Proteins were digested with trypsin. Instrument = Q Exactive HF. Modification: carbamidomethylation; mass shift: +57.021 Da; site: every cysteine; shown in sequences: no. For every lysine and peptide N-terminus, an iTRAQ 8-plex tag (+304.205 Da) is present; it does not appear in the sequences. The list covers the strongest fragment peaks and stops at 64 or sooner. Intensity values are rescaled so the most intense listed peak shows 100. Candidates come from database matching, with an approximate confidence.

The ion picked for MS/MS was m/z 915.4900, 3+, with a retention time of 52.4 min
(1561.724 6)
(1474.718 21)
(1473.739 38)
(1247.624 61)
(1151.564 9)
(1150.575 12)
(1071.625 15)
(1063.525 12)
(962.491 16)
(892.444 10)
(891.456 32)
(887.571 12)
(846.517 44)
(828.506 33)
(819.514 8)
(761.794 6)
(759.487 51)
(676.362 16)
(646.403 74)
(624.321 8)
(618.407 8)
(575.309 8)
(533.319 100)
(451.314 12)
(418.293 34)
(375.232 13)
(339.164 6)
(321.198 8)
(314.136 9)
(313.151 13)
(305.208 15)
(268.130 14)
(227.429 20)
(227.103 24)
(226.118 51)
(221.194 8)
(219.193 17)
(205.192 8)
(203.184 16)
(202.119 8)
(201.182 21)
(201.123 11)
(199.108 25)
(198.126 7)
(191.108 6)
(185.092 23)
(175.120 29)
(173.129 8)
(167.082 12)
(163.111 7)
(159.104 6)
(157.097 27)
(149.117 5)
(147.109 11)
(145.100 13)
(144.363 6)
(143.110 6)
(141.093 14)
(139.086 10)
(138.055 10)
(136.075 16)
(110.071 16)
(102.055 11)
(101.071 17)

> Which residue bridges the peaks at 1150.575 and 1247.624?
With a residue mass of 97.053, proline (P) matches the gap of 97.049.

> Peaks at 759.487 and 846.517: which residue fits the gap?
That is a gap of 87.030, so it matches serine (S) (residue mass 87.032).

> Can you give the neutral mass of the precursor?
2743.448 Da, obtained as 3 × (m/z − 1.00728).

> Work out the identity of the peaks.
y1 +R (175.120), y3 +SL (375.232), y5 +AE (575.309), y6 +T (676.362), y8 +SQ (891.456), y9 +A (962.491), y10 +T (1063.525), y11 +S (1150.575), y12 +P (1247.624), y12²⁺ (624.321), y14 +PE (1473.739), b1 +L (418.293), b2 +D (533.319), b3 +I (646.403), b4 +I (759.487), b5 +S (846.517), b7 +PQ (1071.625), y17-H2O²⁺ (892.444), b5-H2O (828.506), a3 (618.407), int(SP-CO) (157.097), int(SP-H2O) (167.082), int(IS-CO) (173.129), int(SP) (185.092), int(PE-CO) (199.108), int(IS) (201.123), int(PQ) (226.118), int(PE) (227.103), int(SPQ) (313.151), imm. Q (101.071), imm. E (102.055)

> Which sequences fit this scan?
LDIISPQLSPEPSTASQTAESLR
Match probability: 0.99
Could also be: none

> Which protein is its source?
Thyroid hormone receptor interactor 11 (TRIP11, A0A452FVQ2), residues 1308 to 1330; number of other genes with the same peptide: 1.